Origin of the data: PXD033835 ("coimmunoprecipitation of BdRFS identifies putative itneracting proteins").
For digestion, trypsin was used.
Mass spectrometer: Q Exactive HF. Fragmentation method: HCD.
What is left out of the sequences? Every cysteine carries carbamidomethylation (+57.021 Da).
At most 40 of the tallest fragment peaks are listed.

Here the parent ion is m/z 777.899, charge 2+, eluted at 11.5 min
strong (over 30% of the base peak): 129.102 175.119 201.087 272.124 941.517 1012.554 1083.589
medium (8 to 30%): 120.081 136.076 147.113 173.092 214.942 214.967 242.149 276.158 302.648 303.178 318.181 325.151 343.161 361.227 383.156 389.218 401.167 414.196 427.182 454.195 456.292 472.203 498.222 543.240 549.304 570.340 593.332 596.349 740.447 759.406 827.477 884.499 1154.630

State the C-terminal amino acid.
Arginine [R].

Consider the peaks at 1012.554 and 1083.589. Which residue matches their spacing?
The difference is 71.035, which corresponds to alanine (A), residue mass 71.037.

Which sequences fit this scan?
AEAEAAAGGSGINPAIR (confidence 99%)

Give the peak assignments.
  173.092 a2
  175.119 y1
  201.087 b2
  272.124 b3
  343.161 internal AEAA
  383.156 b4-H2O
  401.167 b4
  454.195 b5-H2O
  456.292 y4
  472.203 b5
  543.240 b6
  570.340 y5
  740.447 y7
  827.477 y8
  884.499 y9
  941.517 y10
  1012.554 y11
  1083.589 y12
  1154.630 y13

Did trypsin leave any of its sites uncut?
None were missed.

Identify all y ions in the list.
y1, y4, y5, y7, y8, y9, y10, y11, y12 and y13.